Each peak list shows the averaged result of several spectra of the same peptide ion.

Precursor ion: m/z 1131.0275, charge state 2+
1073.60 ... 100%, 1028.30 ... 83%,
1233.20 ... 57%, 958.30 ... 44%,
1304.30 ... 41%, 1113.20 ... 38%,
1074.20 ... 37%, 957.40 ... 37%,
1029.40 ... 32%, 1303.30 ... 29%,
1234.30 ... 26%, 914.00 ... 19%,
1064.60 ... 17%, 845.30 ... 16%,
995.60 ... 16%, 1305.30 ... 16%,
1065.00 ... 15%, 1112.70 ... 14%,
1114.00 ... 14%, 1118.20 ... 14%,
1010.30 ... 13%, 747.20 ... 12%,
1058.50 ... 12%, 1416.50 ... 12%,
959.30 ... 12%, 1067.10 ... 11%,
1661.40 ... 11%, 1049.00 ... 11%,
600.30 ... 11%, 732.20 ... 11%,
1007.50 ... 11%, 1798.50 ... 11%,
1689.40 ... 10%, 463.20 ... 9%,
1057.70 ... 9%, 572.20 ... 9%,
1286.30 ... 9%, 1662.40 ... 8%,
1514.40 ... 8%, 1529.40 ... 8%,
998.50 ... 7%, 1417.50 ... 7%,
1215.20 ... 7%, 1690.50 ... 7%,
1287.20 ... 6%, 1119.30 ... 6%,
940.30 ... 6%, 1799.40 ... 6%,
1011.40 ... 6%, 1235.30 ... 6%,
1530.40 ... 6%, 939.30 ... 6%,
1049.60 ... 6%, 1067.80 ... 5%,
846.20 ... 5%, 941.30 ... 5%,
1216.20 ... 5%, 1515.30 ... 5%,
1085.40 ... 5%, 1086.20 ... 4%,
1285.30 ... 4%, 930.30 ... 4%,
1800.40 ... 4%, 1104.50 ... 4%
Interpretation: DGVYHC[+57.0215]LIC[+57.0215]DAPLFHSQTK - 0.99
Calculated mass: 2260.0405 Da
Explained intensity: 78%
Backbone bonds with an ion: 15 of 18
Source protein: Peptide methionine sulfoxide reductase MsrB (msrB, P0A746)
Protein positions: 41-59
Species: Escherichia coli
Order not shown by the fragments: G2-V3, P12-L13, S16-Q17
Peak annotations: 463.20 (y4); 572.20 (b5 or y10(2+)); 600.30 (y5); 732.20 (b6); 747.20 (y6); 845.30 (b7 or y14(2+)); 914.00 (y15(2+)); 930.30 (a8); 939.30 (y8-H2O); 957.40 (y8); 958.30 (b8); 959.30 (b8+i); 995.60 (y16(2+)); 1007.50 (b17(2+)); 1010.30 (y9-H2O); 1028.30 (y9); 1029.40 (y9+i); 1057.70 (b18(2+)); 1064.60 (y18-H2O(2+)); 1073.60 (y18(2+)); 1118.20 (b9); 1119.30 (b9+i); 1215.20 (b10-H2O); 1216.20 (b10-H2O+i); 1233.20 (b10); 1234.30 (b10+i); 1285.30 (y11-H2O); 1286.30 (b11-H2O or y11-NH3); 1303.30 (y11); 1304.30 (b11); 1305.30 (b11+i); 1416.50 (y12); 1417.50 (y12+i); 1514.40 (b13); 1515.30 (b13+i); 1529.40 (y13); 1530.40 (y13+i); 1661.40 (b14); 1662.40 (b14+i); 1689.40 (y14); 1690.50 (y14+i); 1798.50 (b15); 1799.40 (b15+i)

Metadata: The sample material stems from Escherichia coli. Spectra were acquired by CID fragmentation. Low-resolution MS/MS; allow 0.5 m/z on fragment masses.